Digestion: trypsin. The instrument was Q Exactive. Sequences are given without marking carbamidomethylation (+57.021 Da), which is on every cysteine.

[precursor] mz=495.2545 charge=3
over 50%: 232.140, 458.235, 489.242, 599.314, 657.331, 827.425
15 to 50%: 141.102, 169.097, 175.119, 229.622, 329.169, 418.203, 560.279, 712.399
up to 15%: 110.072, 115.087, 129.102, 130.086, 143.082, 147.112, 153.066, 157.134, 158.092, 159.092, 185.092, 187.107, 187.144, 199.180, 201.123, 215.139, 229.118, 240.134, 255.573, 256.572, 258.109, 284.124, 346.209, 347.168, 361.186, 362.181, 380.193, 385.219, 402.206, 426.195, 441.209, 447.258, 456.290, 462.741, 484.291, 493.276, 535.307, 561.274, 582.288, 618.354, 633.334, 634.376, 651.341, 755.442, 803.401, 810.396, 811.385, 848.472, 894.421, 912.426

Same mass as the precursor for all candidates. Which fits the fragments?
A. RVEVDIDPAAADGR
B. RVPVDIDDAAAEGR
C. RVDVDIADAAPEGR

It is A, RVEVDIDPAAADGR. Tally of matched b and y ions: 14 for A, 3 for B and 6 for C.

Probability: 99%
Annotated peaks: 115.087 = int(AA-CO); 141.102 = int(PA-CO); 143.082 = int(AA); 158.092 = y1-NH3; 169.097 = int(PA); 175.119 = y1; 201.123 = int(VE-CO); 229.118 = int(VE); 232.140 = y2; 240.134 = int(PAA); 258.109 = int(AAD); 284.124 = int(DPA); 329.169 = y7 2+; 347.168 = y3; 385.219 = b3; 418.203 = y4; 426.195 = int(PAAAD); 456.290 = a4; 462.741 = b8 2+; 484.291 = b4; 489.242 = y5; 560.279 = y6; 582.288 = b5-NH3; 599.314 = b5; 657.331 = y7; 712.399 = b6; 810.396 = b7-NH3; 827.425 = b7